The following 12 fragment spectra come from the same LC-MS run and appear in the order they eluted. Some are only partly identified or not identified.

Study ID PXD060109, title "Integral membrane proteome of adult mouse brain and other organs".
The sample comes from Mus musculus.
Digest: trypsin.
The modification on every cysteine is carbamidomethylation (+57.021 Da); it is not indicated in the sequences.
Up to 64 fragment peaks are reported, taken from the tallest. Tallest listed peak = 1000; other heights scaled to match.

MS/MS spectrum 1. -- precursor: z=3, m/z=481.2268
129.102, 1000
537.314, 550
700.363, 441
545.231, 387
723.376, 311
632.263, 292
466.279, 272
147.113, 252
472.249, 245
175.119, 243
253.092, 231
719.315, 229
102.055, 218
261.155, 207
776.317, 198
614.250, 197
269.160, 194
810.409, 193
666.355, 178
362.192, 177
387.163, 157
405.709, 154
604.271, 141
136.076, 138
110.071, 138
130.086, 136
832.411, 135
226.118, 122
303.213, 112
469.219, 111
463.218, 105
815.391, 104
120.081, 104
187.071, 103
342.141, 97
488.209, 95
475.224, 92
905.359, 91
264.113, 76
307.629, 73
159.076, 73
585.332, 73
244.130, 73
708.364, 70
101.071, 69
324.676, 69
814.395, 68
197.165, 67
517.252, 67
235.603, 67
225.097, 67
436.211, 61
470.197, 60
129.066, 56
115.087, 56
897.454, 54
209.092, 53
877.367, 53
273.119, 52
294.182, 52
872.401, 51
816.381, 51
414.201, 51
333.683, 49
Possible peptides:
1) (+27.99)-RSDTGSSGEAYKR (65%)
2) RS(+27.99)DTGSSGEAYKR (20%)
3) something unlisted (15%)
Assignments (top candidate):
129.102, 1000 none
537.314, 550 y4
700.363, 441 none
545.231, 387 b5
723.376, 311 y6
632.263, 292 b6
466.279, 272 y3
147.113, 252 none
472.249, 245 none
175.119, 243 y1
253.092, 231 none
719.315, 229 none
102.055, 218 imm(E)
261.155, 207 none
776.317, 198 b8
614.250, 197 b6-H2O
269.160, 194 y4++
810.409, 193 y7
666.355, 178 y5
362.192, 177 y6++
387.163, 157 b3
405.709, 154 y7++
604.271, 141 a6
136.076, 138 imm(Y)
110.071, 138 none
130.086, 136 none
832.411, 135 none
226.118, 122 none
303.213, 112 y2
469.219, 111 y9-NH3++
463.218, 105 none
815.391, 104 none
120.081, 104 none
187.071, 103 GE internal
342.141, 97 none
488.209, 95 b4
475.224, 92 parent-H2O+++
905.359, 91 b9
264.113, 76 b5-H2O++
307.629, 73 b6-H2O++
159.076, 73 TG internal
585.332, 73 none
244.130, 73 none
708.364, 70 none
101.071, 69 none
324.676, 69 y5-H2O++
814.395, 68 none
197.165, 67 none
517.252, 67 none
235.603, 67 b4-H2O++
225.097, 67 none
436.211, 61 none
470.197, 60 b4-H2O
129.066, 56 none
115.087, 56 none
897.454, 54 none
209.092, 53 none
877.367, 53 a9
273.119, 52 b5++
294.182, 52 none
872.401, 51 none
816.381, 51 none
414.201, 51 none
333.683, 49 y5++

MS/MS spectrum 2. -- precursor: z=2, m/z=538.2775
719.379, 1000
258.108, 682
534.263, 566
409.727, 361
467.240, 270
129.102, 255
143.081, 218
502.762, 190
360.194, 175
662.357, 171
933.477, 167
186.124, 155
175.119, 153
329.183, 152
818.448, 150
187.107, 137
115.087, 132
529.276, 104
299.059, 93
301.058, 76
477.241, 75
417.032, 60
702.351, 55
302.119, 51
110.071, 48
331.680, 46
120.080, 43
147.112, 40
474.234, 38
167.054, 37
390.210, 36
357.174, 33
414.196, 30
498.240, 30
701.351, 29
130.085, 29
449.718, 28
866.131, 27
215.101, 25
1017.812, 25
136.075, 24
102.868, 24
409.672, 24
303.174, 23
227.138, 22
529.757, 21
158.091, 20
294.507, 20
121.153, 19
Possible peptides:
1) AADVGKGSSQR (99%)
Assignments:
719.379, 1000 y7
258.108, 682 b3
534.263, 566 y5
409.727, 361 y8++
467.240, 270 y9++
129.102, 255 none
143.081, 218 b2
502.762, 190 y10++
360.194, 175 y7++
662.357, 171 y6
933.477, 167 y9
186.124, 155 GK internal
175.119, 153 y1
329.183, 152 a4
818.448, 150 y8
187.107, 137 DV-CO internal
115.087, 132 a2
529.276, 104 parent-H2O++
299.059, 93 none
301.058, 76 none
477.241, 75 y4
417.032, 60 none
702.351, 55 y7-NH3
302.119, 51 none
110.071, 48 none
331.680, 46 y6++
120.080, 43 none
147.112, 40 none
474.234, 38 none
167.054, 37 none
390.210, 36 y3
357.174, 33 b4
414.196, 30 b5
498.240, 30 none
701.351, 29 none
130.085, 29 none
449.718, 28 none
866.131, 27 none
215.101, 25 DV internal
1017.812, 25 none
136.075, 24 none
102.868, 24 none
409.672, 24 none
303.174, 23 y2
227.138, 22 none
529.757, 21 none
158.091, 20 y1-NH3
294.507, 20 none
121.153, 19 none

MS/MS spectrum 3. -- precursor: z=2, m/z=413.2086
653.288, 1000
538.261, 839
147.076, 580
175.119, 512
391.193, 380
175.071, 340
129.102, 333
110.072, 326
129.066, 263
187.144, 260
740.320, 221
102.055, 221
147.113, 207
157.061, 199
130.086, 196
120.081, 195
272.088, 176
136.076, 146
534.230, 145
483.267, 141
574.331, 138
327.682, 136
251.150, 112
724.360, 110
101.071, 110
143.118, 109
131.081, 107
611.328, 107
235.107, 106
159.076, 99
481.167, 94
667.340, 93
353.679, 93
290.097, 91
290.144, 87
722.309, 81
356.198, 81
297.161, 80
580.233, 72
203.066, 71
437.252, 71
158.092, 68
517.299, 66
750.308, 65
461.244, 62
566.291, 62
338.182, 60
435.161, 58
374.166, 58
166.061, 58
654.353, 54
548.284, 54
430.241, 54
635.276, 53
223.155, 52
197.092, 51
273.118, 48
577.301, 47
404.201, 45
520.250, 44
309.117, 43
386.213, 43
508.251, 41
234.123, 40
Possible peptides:
1) TGTT(+27.99)VYR (85%)
2) something unlisted (15%)
Assignments:
653.288, 1000 none
538.261, 839 none
147.076, 580 none
175.119, 512 y1
391.193, 380 none
175.071, 340 none
129.102, 333 none
110.072, 326 none
129.066, 263 none
187.144, 260 none
740.320, 221 none
102.055, 221 none
147.113, 207 none
157.061, 199 none
130.086, 196 none
120.081, 195 none
272.088, 176 none
136.076, 146 imm(Y)
534.230, 145 none
483.267, 141 none
574.331, 138 none
327.682, 136 none
251.150, 112 none
724.360, 110 y6
101.071, 110 none
143.118, 109 none
131.081, 107 a2
611.328, 107 none
235.107, 106 none
159.076, 99 b2
481.167, 94 none
667.340, 93 y5
353.679, 93 y6-H2O++
290.097, 91 none
290.144, 87 none
722.309, 81 none
356.198, 81 none
297.161, 80 none
580.233, 72 none
203.066, 71 none
437.252, 71 y3
158.092, 68 y1-NH3
517.299, 66 none
750.308, 65 none
461.244, 62 none
566.291, 62 y4
338.182, 60 y2
435.161, 58 none
374.166, 58 none
166.061, 58 none
654.353, 54 none
548.284, 54 y4-H2O
430.241, 54 none
635.276, 53 none
223.155, 52 none
197.092, 51 none
273.118, 48 none
577.301, 47 none
404.201, 45 parent-H2O++
520.250, 44 none
309.117, 43 none
386.213, 43 none
508.251, 41 none
234.123, 40 none

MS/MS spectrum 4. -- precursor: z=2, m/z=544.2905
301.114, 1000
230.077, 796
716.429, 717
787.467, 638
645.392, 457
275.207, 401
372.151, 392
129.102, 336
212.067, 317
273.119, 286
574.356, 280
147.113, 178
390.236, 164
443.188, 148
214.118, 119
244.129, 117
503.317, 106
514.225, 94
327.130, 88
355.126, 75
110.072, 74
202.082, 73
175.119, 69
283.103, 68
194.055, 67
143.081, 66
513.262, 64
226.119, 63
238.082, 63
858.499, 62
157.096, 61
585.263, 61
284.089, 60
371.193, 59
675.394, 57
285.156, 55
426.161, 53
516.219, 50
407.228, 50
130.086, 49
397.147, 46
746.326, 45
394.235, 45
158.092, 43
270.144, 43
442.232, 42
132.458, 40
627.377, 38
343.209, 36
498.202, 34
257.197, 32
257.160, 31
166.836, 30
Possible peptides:
1) (+27.99)-SNAAAAALDKK (85%)
2) something unlisted (15%)
Assignments:
301.114, 1000 b3
230.077, 796 b2
716.429, 717 y7
787.467, 638 y8
645.392, 457 y6
275.207, 401 y2
372.151, 392 b4
129.102, 336 y1-H2O
212.067, 317 b2-H2O
273.119, 286 a3
574.356, 280 y5
147.113, 178 y1
390.236, 164 y3
443.188, 148 b5
214.118, 119 AAA internal
244.129, 117 DK internal
503.317, 106 y4
514.225, 94 b6
327.130, 88 none
355.126, 75 b4-NH3
110.072, 74 none
202.082, 73 a2
175.119, 69 none
283.103, 68 b3-H2O
194.055, 67 none
143.081, 66 AA internal
513.262, 64 none
226.119, 63 none
238.082, 63 none
858.499, 62 y9
157.096, 61 none
585.263, 61 b7
284.089, 60 b3-NH3
371.193, 59 AALD internal
675.394, 57 none
285.156, 55 AAAA internal
426.161, 53 b5-NH3
516.219, 50 none
407.228, 50 none
130.086, 49 y1-NH3
397.147, 46 none
746.326, 45 none
394.235, 45 y8++
158.092, 43 none
270.144, 43 none
442.232, 42 none
132.458, 40 none
627.377, 38 y6-H2O
343.209, 36 none
498.202, 34 none
257.197, 32 y2-H2O
257.160, 31 none
166.836, 30 none

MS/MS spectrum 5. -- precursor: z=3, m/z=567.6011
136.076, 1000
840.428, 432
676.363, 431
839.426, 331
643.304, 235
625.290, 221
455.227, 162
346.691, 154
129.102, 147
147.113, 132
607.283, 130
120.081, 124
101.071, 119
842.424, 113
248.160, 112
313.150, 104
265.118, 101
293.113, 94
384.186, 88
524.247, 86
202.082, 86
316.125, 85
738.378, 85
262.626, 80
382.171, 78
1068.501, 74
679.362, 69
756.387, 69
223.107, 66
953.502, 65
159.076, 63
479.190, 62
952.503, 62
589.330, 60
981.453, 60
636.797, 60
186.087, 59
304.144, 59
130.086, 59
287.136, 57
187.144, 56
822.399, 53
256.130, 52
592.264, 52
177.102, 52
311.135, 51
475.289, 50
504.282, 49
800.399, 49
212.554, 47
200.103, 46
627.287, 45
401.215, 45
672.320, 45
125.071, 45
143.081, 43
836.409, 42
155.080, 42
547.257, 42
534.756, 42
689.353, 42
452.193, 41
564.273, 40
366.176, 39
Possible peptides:
1) TGQAAGFSYT(+27.99)DANKNK (60%)
2) TGQAAGFS(+27.99)YTDANKNK (10%)
3) something unlisted (30%)
Assignments (top candidate):
136.076, 1000 imm(Y)
840.428, 432 none
676.363, 431 none
839.426, 331 none
643.304, 235 none
625.290, 221 none
455.227, 162 none
346.691, 154 none
129.102, 147 y1-H2O
147.113, 132 y1
607.283, 130 none
120.081, 124 imm(F)
101.071, 119 imm(Q)
842.424, 113 none
248.160, 112 none
313.150, 104 none
265.118, 101 none
293.113, 94 none
384.186, 88 none
524.247, 86 none
202.082, 86 none
316.125, 85 none
738.378, 85 none
262.626, 80 none
382.171, 78 none
1068.501, 74 y9
679.362, 69 none
756.387, 69 none
223.107, 66 none
953.502, 65 none
159.076, 63 b2
479.190, 62 none
952.503, 62 none
589.330, 60 none
981.453, 60 y8
636.797, 60 y11++
186.087, 59 none
304.144, 59 none
130.086, 59 y1-NH3
287.136, 57 b3
187.144, 56 none
822.399, 53 none
256.130, 52 none
592.264, 52 none
177.102, 52 none
311.135, 51 none
475.289, 50 none
504.282, 49 none
800.399, 49 y7-H2O
212.554, 47 none
200.103, 46 AAG internal
627.287, 45 none
401.215, 45 none
672.320, 45 y12++
125.071, 45 none
143.081, 43 none
836.409, 42 none
155.080, 42 none
547.257, 42 none
534.756, 42 y9++
689.353, 42 y6
452.193, 41 none
564.273, 40 none
366.176, 39 none

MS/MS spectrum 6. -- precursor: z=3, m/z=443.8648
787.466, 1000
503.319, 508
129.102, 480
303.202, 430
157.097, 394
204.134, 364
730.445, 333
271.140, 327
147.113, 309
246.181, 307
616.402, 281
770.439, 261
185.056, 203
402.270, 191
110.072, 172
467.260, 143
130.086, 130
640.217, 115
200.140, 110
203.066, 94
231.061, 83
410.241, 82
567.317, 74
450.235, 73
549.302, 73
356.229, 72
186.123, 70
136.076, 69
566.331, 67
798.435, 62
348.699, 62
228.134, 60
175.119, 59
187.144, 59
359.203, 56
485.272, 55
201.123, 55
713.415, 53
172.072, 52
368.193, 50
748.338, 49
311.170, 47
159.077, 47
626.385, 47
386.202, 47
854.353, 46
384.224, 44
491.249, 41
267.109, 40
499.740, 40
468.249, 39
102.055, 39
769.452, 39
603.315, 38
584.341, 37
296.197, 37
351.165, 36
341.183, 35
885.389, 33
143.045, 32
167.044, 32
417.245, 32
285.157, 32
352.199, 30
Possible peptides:
1) DDTLHET(+27.99)EDVK (35%)
2) something unlisted (65%)
Assignments:
787.466, 1000 none
503.319, 508 none
129.102, 480 y1-H2O
303.202, 430 none
157.097, 394 none
204.134, 364 none
730.445, 333 none
271.140, 327 none
147.113, 309 y1
246.181, 307 y2
616.402, 281 none
770.439, 261 none
185.056, 203 none
402.270, 191 none
110.072, 172 imm(H)
467.260, 143 none
130.086, 130 y1-NH3
640.217, 115 none
200.140, 110 none
203.066, 94 a2
231.061, 83 b2
410.241, 82 none
567.317, 74 none
450.235, 73 none
549.302, 73 none
356.229, 72 none
186.123, 70 none
136.076, 69 none
566.331, 67 none
798.435, 62 none
348.699, 62 none
228.134, 60 none
175.119, 59 none
187.144, 59 none
359.203, 56 none
485.272, 55 none
201.123, 55 none
713.415, 53 none
172.072, 52 none
368.193, 50 none
748.338, 49 y6
311.170, 47 none
159.077, 47 none
626.385, 47 none
386.202, 47 none
854.353, 46 none
384.224, 44 none
491.249, 41 none
267.109, 40 none
499.740, 40 y8++
468.249, 39 none
102.055, 39 imm(E)
769.452, 39 none
603.315, 38 none
584.341, 37 none
296.197, 37 none
351.165, 36 none
341.183, 35 none
885.389, 33 y7
143.045, 32 none
167.044, 32 none
417.245, 32 none
285.157, 32 none
352.199, 30 none

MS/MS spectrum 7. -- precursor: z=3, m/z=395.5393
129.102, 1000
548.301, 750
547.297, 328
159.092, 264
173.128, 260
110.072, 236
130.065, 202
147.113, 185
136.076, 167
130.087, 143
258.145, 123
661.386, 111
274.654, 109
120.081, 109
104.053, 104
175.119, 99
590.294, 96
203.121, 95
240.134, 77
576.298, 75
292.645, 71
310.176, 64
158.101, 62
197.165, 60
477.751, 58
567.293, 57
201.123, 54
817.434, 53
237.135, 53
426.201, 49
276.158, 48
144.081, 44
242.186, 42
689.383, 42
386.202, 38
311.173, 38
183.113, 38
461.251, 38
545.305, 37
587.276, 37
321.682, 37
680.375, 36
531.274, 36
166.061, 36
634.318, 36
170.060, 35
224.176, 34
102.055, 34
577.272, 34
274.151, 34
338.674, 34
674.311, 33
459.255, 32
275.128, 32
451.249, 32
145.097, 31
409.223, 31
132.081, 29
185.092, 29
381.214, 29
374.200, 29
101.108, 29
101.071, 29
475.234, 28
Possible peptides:
1) MVHHLWAYK (99%)
Assignments:
129.102, 1000 y1-H2O
548.301, 750 none
547.297, 328 none
159.092, 264 imm(W)
173.128, 260 none
110.072, 236 imm(H)
130.065, 202 none
147.113, 185 y1
136.076, 167 imm(Y)
130.087, 143 y1-NH3
258.145, 123 none
661.386, 111 none
274.654, 109 none
120.081, 109 none
104.053, 104 imm(M)
175.119, 99 none
590.294, 96 none
203.121, 95 a2
240.134, 77 none
576.298, 75 none
292.645, 71 none
310.176, 64 y2
158.101, 62 none
197.165, 60 none
477.751, 58 y7++
567.293, 57 y4
201.123, 54 none
817.434, 53 y6
237.135, 53 none
426.201, 49 none
276.158, 48 none
144.081, 44 none
242.186, 42 none
689.383, 42 none
386.202, 38 none
311.173, 38 none
183.113, 38 none
461.251, 38 none
545.305, 37 none
587.276, 37 none
321.682, 37 none
680.375, 36 y5
531.274, 36 none
166.061, 36 none
634.318, 36 none
170.060, 35 none
224.176, 34 none
102.055, 34 none
577.272, 34 none
274.151, 34 none
338.674, 34 none
674.311, 33 none
459.255, 32 none
275.128, 32 none
451.249, 32 none
145.097, 31 none
409.223, 31 y6++
132.081, 29 none
185.092, 29 none
381.214, 29 y3
374.200, 29 none
101.108, 29 imm(K)
101.071, 29 none
475.234, 28 none

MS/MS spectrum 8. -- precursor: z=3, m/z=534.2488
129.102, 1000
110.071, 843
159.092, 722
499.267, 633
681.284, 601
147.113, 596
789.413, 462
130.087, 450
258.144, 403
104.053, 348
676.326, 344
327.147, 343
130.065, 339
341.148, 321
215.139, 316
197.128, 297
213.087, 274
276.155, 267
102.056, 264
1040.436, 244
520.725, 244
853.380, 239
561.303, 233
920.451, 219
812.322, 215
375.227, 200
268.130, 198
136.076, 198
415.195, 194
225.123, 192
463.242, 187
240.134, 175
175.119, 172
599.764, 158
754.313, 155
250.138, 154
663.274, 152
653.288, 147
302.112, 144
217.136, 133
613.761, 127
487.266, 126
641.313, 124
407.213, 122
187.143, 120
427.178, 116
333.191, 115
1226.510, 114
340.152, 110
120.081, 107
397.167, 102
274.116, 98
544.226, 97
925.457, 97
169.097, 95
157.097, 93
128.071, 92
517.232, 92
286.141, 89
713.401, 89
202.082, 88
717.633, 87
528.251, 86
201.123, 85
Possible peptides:
1) (+27.99)-KEEEHMIDWVEK (90%)
Assignments:
129.102, 1000 a1
110.071, 843 imm(H)
159.092, 722 imm(W)
499.267, 633 none
681.284, 601 b5
147.113, 596 y1
789.413, 462 y6
130.087, 450 y1-NH3
258.144, 403 a2
104.053, 348 imm(M)
676.326, 344 y5
327.147, 343 none
130.065, 339 none
341.148, 321 b5++
215.139, 316 none
197.128, 297 none
213.087, 274 none
276.155, 267 y2
102.056, 264 imm(E)
1040.436, 244 b8
520.725, 244 b8++
853.380, 239 none
561.303, 233 y4
920.451, 219 y7
812.322, 215 b6
375.227, 200 y3
268.130, 198 b2-H2O
136.076, 198 none
415.195, 194 IDW internal
225.123, 192 none
463.242, 187 none
240.134, 175 none
175.119, 172 none
599.764, 158 none
754.313, 155 none
250.138, 154 none
663.274, 152 b5-H2O
653.288, 147 a5
302.112, 144 DW internal
217.136, 133 none
613.761, 127 b9++
487.266, 126 none
641.313, 124 none
407.213, 122 none
187.143, 120 none
427.178, 116 none
333.191, 115 none
1226.510, 114 b9
340.152, 110 none
120.081, 107 none
397.167, 102 b3-H2O
274.116, 98 DW-CO internal
544.226, 97 b4
925.457, 97 none
169.097, 95 none
157.097, 93 b1
128.071, 92 none
517.232, 92 none
286.141, 89 b2
713.401, 89 none
202.082, 88 none
717.633, 87 none
528.251, 86 parent-H2O+++
201.123, 85 none

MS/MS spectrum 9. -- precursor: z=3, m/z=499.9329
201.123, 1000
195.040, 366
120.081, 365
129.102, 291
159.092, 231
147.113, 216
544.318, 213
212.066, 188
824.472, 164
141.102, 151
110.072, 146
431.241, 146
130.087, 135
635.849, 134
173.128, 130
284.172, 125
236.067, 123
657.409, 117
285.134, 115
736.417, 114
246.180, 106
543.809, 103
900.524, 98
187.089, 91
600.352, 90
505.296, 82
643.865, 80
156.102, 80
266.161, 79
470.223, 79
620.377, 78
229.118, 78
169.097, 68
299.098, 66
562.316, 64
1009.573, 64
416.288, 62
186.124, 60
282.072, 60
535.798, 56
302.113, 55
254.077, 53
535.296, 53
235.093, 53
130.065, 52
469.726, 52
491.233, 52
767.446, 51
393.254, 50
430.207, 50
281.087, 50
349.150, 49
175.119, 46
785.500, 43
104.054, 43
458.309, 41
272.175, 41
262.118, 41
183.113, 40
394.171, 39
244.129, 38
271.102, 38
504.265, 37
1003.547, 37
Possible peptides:
1) N(-17.03)NSLWDKLIFHK (35%)
2) NN(-17.03)SLWDKLIFHK (35%)
3) something unlisted (30%)
Assignments (top candidate):
201.123, 1000 SL internal
195.040, 366 b2-NH3
120.081, 365 imm(F)
129.102, 291 y1-H2O
159.092, 231 imm(W)
147.113, 216 y1
544.318, 213 y4
212.066, 188 b2
824.472, 164 none
141.102, 151 none
110.072, 146 imm(H)
431.241, 146 y3
130.087, 135 y1-NH3
635.849, 134 none
173.128, 130 SL-CO internal
284.172, 125 y2
236.067, 123 none
657.409, 117 y5
285.134, 115 FH internal
736.417, 114 none
246.180, 106 none
543.809, 103 y8++
900.524, 98 y7
187.089, 91 none
600.352, 90 y9++
505.296, 82 none
643.865, 80 y10++
156.102, 80 none
266.161, 79 y2-H2O
470.223, 79 none
620.377, 78 none
229.118, 78 none
169.097, 68 none
299.098, 66 b3
562.316, 64 none
1009.573, 64 none
416.288, 62 none
186.124, 60 none
282.072, 60 b3-NH3
535.798, 56 y8-NH3++ isotope
302.113, 55 WD internal
254.077, 53 none
535.296, 53 y8-NH3++
235.093, 53 none
130.065, 52 none
469.726, 52 none
491.233, 52 none
767.446, 51 none
393.254, 50 y6++
430.207, 50 WDK internal
281.087, 50 b3-H2O
349.150, 49 none
175.119, 46 none
785.500, 43 y6
104.054, 43 none
458.309, 41 none
272.175, 41 none
262.118, 41 none
183.113, 40 SL-H2O internal
394.171, 39 b4-H2O
244.129, 38 DK internal
271.102, 38 a3
504.265, 37 none
1003.547, 37 none

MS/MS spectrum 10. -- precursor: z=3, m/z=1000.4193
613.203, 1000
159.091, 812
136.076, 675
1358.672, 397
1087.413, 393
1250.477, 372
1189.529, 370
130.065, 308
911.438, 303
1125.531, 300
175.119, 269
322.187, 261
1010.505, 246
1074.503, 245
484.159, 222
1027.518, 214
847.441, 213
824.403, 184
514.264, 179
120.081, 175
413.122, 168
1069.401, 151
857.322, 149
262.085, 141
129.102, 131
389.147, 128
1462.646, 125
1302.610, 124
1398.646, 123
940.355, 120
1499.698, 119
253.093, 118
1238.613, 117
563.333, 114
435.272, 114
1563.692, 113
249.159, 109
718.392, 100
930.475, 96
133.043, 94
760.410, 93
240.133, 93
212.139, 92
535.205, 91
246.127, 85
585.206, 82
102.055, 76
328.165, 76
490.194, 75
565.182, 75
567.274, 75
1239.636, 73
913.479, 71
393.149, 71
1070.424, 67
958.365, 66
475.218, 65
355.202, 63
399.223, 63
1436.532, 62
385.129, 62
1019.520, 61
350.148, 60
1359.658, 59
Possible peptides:
1) (+27.99)-SHCAEPFTEYWTCLDYSNM(+15.99)QLFR (50%)
2) S(+27.99)HCAEPFTEYWTCLDYSNM(+15.99)QLFR (35%)
Assignments (top candidate):
613.203, 1000 b5
159.091, 812 imm(W)
136.076, 675 imm(Y)
1358.672, 397 none
1087.413, 393 b9
1250.477, 372 b10
1189.529, 370 y9
130.065, 308 none
911.438, 303 y7
1125.531, 300 y9-CH4SO
175.119, 269 y1
322.187, 261 y2
1010.505, 246 y8-CH4SO
1074.503, 245 y8
484.159, 222 b4
1027.518, 214 none
847.441, 213 y7-CH4SO
824.403, 184 y6
514.264, 179 none
120.081, 175 imm(F)
413.122, 168 b3
1069.401, 151 b9-H2O
857.322, 149 b7
262.085, 141 TC internal
129.102, 131 none
389.147, 128 CLD internal
1462.646, 125 y11
1302.610, 124 y10
1398.646, 123 y11-CH4SO
940.355, 120 b8-H2O
1499.698, 119 y12-CH4SO
253.093, 118 b2
1238.613, 117 y10-CH4SO
563.333, 114 y4
435.272, 114 y3
1563.692, 113 y12
249.159, 109 none
718.392, 100 none
930.475, 96 none
133.043, 94 imm(C(cam))
760.410, 93 y6-CH4SO
240.133, 93 none
212.139, 92 none
535.205, 91 b9-H2O++
246.127, 85 none
585.206, 82 a5
102.055, 76 imm(E)
328.165, 76 none
490.194, 75 TCLD internal
565.182, 75 none
567.274, 75 none
1239.636, 73 none
913.479, 71 none
393.149, 71 none
1070.424, 67 none
958.365, 66 b8
475.218, 65 EPFT internal
355.202, 63 none
399.223, 63 none
1436.532, 62 none
385.129, 62 a3
1019.520, 61 none
350.148, 60 YW internal
1359.658, 59 none

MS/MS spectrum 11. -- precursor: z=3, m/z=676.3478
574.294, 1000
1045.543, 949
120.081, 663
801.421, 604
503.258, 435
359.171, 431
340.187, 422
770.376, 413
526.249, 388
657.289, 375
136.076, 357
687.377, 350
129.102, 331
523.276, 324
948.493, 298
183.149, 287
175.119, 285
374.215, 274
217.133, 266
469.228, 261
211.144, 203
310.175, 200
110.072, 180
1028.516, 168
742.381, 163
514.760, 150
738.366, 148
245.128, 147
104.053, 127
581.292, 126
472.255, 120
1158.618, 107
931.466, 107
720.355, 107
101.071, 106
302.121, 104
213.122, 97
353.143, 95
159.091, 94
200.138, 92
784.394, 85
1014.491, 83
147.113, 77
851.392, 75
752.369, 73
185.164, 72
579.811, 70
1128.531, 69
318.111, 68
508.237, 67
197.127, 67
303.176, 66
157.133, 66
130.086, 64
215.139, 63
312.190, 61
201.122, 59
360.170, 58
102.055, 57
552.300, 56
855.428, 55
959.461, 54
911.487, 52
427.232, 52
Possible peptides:
1) (+27.99)-IAPLEEGMLPFNLAEAQR (85%)
2) something unlisted (15%)
Assignments:
574.294, 1000 y5
1045.543, 949 y9
120.081, 663 imm(F)
801.421, 604 y7
503.258, 435 y4
359.171, 431 PFN internal
340.187, 422 PLE internal
770.376, 413 none
526.249, 388 PLEEG internal
657.289, 375 PLEEGM internal
136.076, 357 none
687.377, 350 y6
129.102, 331 none
523.276, 324 y9++
948.493, 298 y8
183.149, 287 PL-CO internal
175.119, 285 y1
374.215, 274 y3
217.133, 266 PF-CO internal
469.228, 261 PLEE internal
211.144, 203 PL internal
310.175, 200 b3
110.072, 180 none
1028.516, 168 y9-NH3
742.381, 163 none
514.760, 150 y9-NH3++
738.366, 148 b7
245.128, 147 PF internal
104.053, 127 imm(M)
581.292, 126 none
472.255, 120 LPFN internal
1158.618, 107 y10
931.466, 107 y8-NH3
720.355, 107 b7-H2O
101.071, 106 imm(Q)
302.121, 104 none
213.122, 97 b2
353.143, 95 none
159.091, 94 none
200.138, 92 none
784.394, 85 y7-NH3
1014.491, 83 none
147.113, 77 none
851.392, 75 b8-H2O
752.369, 73 none
185.164, 72 none
579.811, 70 y10++
1128.531, 69 none
318.111, 68 EGM internal
508.237, 67 none
197.127, 67 none
303.176, 66 y2
157.133, 66 none
130.086, 64 none
215.139, 63 none
312.190, 61 none
201.122, 59 none
360.170, 58 none
102.055, 57 imm(E)
552.300, 56 b5
855.428, 55 none
959.461, 54 none
911.487, 52 none
427.232, 52 none

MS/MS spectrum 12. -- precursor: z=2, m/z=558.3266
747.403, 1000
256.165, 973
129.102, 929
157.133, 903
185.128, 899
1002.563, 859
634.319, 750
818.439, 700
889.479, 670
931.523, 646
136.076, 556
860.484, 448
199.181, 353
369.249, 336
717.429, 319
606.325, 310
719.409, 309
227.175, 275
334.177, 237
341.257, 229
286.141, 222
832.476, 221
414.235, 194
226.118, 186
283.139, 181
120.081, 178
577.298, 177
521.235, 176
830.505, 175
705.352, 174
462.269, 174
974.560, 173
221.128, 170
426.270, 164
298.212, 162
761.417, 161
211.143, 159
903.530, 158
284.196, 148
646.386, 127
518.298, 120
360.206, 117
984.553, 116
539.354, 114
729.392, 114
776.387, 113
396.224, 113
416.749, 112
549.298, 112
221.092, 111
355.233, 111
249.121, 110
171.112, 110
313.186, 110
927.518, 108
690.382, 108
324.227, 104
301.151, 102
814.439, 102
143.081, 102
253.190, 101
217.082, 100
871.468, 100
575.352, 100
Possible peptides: no confident match